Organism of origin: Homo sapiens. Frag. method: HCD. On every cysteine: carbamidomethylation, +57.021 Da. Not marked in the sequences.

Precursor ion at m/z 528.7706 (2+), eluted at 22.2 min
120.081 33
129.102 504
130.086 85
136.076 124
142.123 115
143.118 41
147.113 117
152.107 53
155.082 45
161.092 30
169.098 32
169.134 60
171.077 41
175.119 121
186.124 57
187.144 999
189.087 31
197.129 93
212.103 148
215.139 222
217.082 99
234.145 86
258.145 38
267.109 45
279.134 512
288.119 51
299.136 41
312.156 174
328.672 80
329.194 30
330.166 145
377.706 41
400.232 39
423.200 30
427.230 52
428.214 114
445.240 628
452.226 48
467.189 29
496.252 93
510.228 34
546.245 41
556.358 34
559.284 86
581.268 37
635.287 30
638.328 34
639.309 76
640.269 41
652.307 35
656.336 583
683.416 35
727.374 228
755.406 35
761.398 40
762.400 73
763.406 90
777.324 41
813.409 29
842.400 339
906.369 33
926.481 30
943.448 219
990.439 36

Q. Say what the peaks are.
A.
147.11 → y1
234.15 → y2
445.24 → y4
559.28 → y5
656.34 → y6
328.67 → y6++
727.37 → y7
842.40 → y8
943.45 → y9
215.14 → b2
330.17 → b3
129.10 → y1-H2O
130.09 → y1-NH3
427.23 → y4-H2O
428.21 → y4-NH3
638.33 → y6-H2O
639.31 → y6-NH3
197.13 → b2-H2O
312.16 → b3-H2O
187.14 → a2
169.10 → internal-AP
189.09 → internal-TD-CO
212.10 → internal-PN
217.08 → internal-TD
288.12 → internal-TDA
299.14 → internal-PNS
423.20 → internal-PNPN
510.23 → internal-PNPNS

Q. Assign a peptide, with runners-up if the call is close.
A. LTDAPNPNSK (confidence 99%)

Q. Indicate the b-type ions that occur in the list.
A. b2 and b3.

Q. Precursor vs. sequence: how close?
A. +1.8 ppm, based on a calculated m/z of 528.7696.

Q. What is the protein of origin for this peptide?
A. Synaptopodin-2 (SYNPO2, Q9UMS6), residues 383 to 392.